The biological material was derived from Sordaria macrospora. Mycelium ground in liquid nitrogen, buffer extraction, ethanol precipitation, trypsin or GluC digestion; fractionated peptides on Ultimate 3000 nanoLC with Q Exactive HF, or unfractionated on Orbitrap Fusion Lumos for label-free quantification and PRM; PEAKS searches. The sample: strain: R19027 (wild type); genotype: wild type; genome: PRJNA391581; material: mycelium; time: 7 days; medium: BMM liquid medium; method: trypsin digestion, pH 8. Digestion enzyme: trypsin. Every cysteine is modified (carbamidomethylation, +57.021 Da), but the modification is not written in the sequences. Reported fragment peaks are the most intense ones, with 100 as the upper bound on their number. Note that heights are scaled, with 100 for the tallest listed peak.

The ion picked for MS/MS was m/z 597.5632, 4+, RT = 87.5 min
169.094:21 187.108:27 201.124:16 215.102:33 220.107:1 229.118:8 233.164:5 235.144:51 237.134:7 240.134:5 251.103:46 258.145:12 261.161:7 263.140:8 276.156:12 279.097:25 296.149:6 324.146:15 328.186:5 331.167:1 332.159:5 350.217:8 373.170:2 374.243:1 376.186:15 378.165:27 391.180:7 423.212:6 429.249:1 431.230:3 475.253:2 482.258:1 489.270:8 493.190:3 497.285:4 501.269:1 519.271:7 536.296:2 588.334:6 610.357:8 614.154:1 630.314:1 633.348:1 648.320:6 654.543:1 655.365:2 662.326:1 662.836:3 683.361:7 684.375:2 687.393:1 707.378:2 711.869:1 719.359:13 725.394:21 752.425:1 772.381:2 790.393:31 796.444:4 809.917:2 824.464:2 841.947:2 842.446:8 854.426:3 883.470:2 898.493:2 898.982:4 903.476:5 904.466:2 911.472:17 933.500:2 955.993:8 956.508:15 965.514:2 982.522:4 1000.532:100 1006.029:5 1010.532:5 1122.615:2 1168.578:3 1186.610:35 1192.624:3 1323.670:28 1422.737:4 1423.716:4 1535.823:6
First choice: VDYVDLFLVHWPIAAEKDEK (very strong)
Formula: C113H167N25O32; Theoretical neutral mass: 2386.2209 Da; Precursor error: +1.2 ppm; Intensity explained: 79%; Source protein: NADP-dependent oxidoreductase domain-containing protein (SMACR_05610, A0A8S8ZPD0); Taxon: Sordaria macrospora
Assigned peaks: a2+ = 187.11 | int(DL-CO) = 201.12 | b2+ = 215.10 | int(DL) = 229.12 | int(LF-CO) = 233.16 | int(YV-CO) = 235.14 | int(VH) = 237.13 | int(DY-CO) = 251.10 | y2-H2O+ = 258.15 | int(LF) = 261.16 | int(YV) = 263.14 | y2+ = 276.16 | int(DY) = 279.10 | int(HW-CO) = 296.15 | int(HW) = 324.15 | int(VDL) = 328.19 | int(LVH) = 350.22 | y3-H2O+ = 373.17 | int(LFL) = 374.24 | int(DLF) = 376.19 | b3+ = 378.17 | y3+ = 391.18 | int(VHW) = 423.21 | int(VDLF) = 475.25 | int(PIAAE) = 482.26 | int(DLFL) = 489.27 | int(DYVD) = 493.19 | int(FLVH) = 497.29 | y4-H2O+ = 501.27 | y4+ = 519.27 | int(LVHW) = 536.30 | int(PIAAEK) = 610.36 | y5-H2O+ = 630.31 | y5+ = 648.32 | y12++ = 711.87 | y6+ = 719.36 | y7-H2O+ = 772.38 | y7+ = 790.39 | y14++ = 841.95 | y15++ = 898.49 | y8+ = 903.48 | y16++ = 955.99 | y9-H2O+ = 982.52 | y9+ = 1000.53 | y10+ = 1186.61 | y11+ = 1323.67 | y12+ = 1422.74 | y13+ = 1535.82